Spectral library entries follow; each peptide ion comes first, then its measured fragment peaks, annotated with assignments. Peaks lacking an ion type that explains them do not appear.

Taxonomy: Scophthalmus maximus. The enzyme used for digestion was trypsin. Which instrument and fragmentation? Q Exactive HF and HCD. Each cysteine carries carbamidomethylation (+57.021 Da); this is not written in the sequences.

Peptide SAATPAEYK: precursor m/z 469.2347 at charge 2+
129.102 (24) = y1-H2O
130.086 (9) = y1-NH3
131.081 (100) = a2
136.075 (13) = immonium Y
143.082 (4) = int(AA)
145.097 (10) = int(AT-CO)
147.113 (15) = y1
159.076 (81) = b2
169.098 (5) = int(PA)
173.092 (17) = int(AT)
230.114 (27) = b3
298.139 (16) = int(PAE)
304.160 (34) = y5++
310.177 (22) = y2
313.151 (5) = b4-H2O
331.160 (10) = b4
354.681 (4) = y6++
381.193 (10) = y7-H2O++
399.190 (4) = int(TPAE)
416.715 (5) = y8-H2O++
421.211 (6) = y3-H2O
439.217 (7) = y3
461.201 (10) = int(PAEY)
510.257 (6) = y4
607.308 (93) = y5
708.354 (26) = y6
761.384 (18) = y7-H2O
779.394 (58) = y7
Confidence in the match: near certain, 99%

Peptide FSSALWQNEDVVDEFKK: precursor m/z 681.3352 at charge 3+
120.081 (100) = immonium F
129.102 (10) = y1-H2O
147.113 (6) = y1
159.076 (4) = int(SA)
159.092 (25) = immonium W
207.113 (35) = a2
217.098 (7) = b2-H2O
228.098 (6) = int(SSA-H2O)
235.108 (18) = b2
246.108 (6) = int(SSA)
254.150 (3) = int(SAL-H2O)
272.159 (6) = int(SAL)
275.208 (5) = y2
300.172 (5) = int(LW)
304.129 (11) = b3-H2O
315.144 (8) = int(WQ)
359.193 (5) = int(SSAL)
375.166 (7) = b4-H2O
393.176 (3) = b4
422.275 (6) = y3
478.268 (4) = a5
488.251 (3) = b5-H2O
506.261 (4) = b5
551.321 (7) = y4
666.345 (16) = y5
666.828 (6) = y11-H2O++
675.830 (7) = y11++
765.414 (19) = y6
768.871 (25) = y12++
825.413 (9) = y13++
860.935 (5) = y14++
864.485 (9) = y7
895.935 (3) = y15-NH3++
904.451 (12) = y15++
947.964 (6) = y16++
948.471 (8) = y16++ M+1
979.508 (15) = y8
1108.556 (7) = y9
1205.569 (4) = y10-NH3
1222.596 (24) = y10
1333.630 (10) = y11-NH3
1350.652 (10) = y11
1536.749 (7) = y12
Confidence in the match: near certain, 99%

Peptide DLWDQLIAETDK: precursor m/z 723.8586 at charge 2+
129.102 (12) = y1-H2O
130.086 (5) = y1-NH3
147.113 (14) = y1
157.133 (4) = int(IA-CO)
159.092 (100) = immonium W
185.129 (3) = int(IA)
201.123 (56) = a2
229.118 (15) = b2
244.094 (4) = int(DQ)
262.141 (8) = y2
302.112 (11) = int(WD)
357.175 (8) = int(DQL)
363.187 (16) = y3
415.196 (7) = b3
430.172 (9) = int(WDQ)
470.262 (4) = int(DQLI)
474.220 (4) = y4-H2O
492.230 (12) = y4
530.230 (7) = b4
543.259 (5) = int(LWDQ)
563.267 (43) = y5
601.290 (17) = y10-NH3++
676.351 (38) = y6
771.367 (10) = b6
789.435 (31) = y7
899.491 (6) = y8-H2O
900.473 (12) = y8-NH3
917.493 (24) = y8
1014.512 (4) = y9-H2O
1032.522 (62) = y9
1218.604 (28) = y10
Confidence in the match: near certain, 99%

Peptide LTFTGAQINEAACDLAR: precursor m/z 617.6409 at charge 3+
120.081 (71) = immonium F
133.043 (12) = immonium C(cam)
175.119 (38) = y1
187.144 (34) = a2
197.129 (12) = b2-H2O
215.139 (35) = b2
228.135 (13) = int(IN)
244.093 (24) = int(NE)
246.155 (16) = y2
344.198 (12) = b3-H2O
353.167 (10) = y6++
359.242 (30) = y3
474.268 (26) = y4
573.307 (14) = b6-H2O
591.316 (13) = b6
634.297 (65) = y5
701.369 (22) = b7-H2O
705.332 (100) = y6
719.373 (21) = b7
776.373 (76) = y7
814.435 (14) = b8-H2O
887.417 (11) = y8-H2O
905.421 (32) = y8
1019.459 (42) = y9
1132.533 (13) = y10
Confidence in the match: near certain, 99%

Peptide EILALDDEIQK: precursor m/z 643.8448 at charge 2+
129.102 (26) = y1-H2O
130.086 (14) = y1-NH3
147.113 (32) = y1
157.134 (17) = int(LA-CO)
185.129 (13) = int(LA)
215.139 (100) = a2
225.124 (9) = b2-H2O
243.134 (46) = b2
257.163 (8) = y2-H2O
258.148 (9) = y2-NH3
275.170 (14) = y2
338.208 (32) = b3-H2O
356.221 (13) = b3
388.258 (8) = y3
409.246 (14) = b4-H2O
427.257 (7) = b4
632.322 (15) = y5
747.351 (52) = y6
860.434 (63) = y7
931.473 (74) = y8
1044.559 (53) = y9
Confidence in the match: near certain, 99%